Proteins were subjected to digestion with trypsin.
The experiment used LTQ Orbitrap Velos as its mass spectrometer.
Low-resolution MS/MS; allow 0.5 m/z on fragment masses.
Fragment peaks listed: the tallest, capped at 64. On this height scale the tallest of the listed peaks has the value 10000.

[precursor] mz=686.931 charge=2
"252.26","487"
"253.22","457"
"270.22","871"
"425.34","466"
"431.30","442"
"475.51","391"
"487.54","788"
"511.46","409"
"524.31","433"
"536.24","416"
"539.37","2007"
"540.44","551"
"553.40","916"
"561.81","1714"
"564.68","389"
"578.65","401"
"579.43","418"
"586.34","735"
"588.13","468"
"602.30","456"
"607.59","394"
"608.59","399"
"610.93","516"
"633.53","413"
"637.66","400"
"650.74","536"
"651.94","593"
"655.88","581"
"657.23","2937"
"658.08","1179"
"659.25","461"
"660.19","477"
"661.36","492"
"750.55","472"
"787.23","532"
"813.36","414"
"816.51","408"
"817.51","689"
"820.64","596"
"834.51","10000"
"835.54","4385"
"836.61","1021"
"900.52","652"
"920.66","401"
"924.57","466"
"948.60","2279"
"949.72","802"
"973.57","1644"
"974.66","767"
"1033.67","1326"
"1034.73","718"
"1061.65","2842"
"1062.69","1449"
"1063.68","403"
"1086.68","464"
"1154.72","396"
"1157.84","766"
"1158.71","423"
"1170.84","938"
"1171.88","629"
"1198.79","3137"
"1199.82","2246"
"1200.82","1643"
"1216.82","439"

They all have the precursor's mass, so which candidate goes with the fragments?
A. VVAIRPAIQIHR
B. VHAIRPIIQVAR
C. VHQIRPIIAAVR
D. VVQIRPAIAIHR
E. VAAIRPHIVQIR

VVAIRPAIQIHR, candidate A.

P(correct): 0.99
Fragment assignments: y7 at 834.51; y7 M+1 at 835.54; b11 at 1198.79; b10 at 1061.65; b9 at 948.60; b11 M+1 at 1199.82; b5 at 539.37; y8-NH3 at 973.57; b10 M+1 at 1062.69; a10 at 1033.67; a11 at 1170.84; y4 at 553.40; b3 at 270.22; b9 M+1 at 949.72; y8-NH3 M+1 at 974.66; y7-NH3 at 817.51; b8 at 820.64; b5 M+1 at 540.44; b3-H2O at 252.26; y3 at 425.34; y9-NH3 at 1086.68; y4-NH3 at 536.24; a5 at 511.46; y7-H2O at 816.51; a9 at 920.66